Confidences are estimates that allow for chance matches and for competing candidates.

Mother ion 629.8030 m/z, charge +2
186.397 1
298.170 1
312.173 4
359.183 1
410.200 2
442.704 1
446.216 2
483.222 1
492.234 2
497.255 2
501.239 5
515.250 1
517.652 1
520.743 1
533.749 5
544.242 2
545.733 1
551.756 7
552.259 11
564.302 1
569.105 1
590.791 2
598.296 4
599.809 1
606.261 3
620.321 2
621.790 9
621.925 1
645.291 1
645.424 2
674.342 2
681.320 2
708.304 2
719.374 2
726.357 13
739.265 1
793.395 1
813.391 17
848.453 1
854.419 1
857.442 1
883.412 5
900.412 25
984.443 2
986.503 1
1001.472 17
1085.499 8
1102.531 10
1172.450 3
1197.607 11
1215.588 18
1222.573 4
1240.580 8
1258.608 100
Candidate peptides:
- [+43.0058]-ITTSSQTGQHR, probability 85%
Calculated mass: 1257.6062 Da
Matched intensity: 68%
From protein: Translation initiation factor 5A-like N-terminal domain-containing protein (PDIGIT_LOCUS13997, A0A9W4UTE0)
Location: 400-410
Order not fixed by the main ion series: G8-Q9, H10-R11
Peak annotations: 312.173 -> y2, 497.255 -> y4, 598.296 -> y5, 726.357 -> y6, 813.391 -> y7, 900.412 -> y8, 1001.472 -> y9, 501.239 -> y9(2+), 1102.531 -> y10, 551.756 -> y10(2+), 359.183 -> b3, 446.216 -> b4, 883.412 -> y8-NH3, 984.443 -> y9-NH3, 492.234 -> y9-H2O(2+), 1085.499 -> y10-NH3, 515.250 -> b5-H2O, 533.749 -> b10-H2O(2+), 1258.608 -> precursor

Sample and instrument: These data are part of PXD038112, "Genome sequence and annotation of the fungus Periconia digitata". Species: Periconia digitata. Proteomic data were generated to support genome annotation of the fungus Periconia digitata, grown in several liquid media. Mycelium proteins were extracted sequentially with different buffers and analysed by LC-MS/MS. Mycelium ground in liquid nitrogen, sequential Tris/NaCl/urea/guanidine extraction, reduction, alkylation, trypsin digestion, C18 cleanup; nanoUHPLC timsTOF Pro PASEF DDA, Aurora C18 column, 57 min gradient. Experimental condition: strain: Y3 (CNCM I-4278); material: mycelium. The peptides come from proteins digested with trypsin. Data were collected on timsTOF Pro.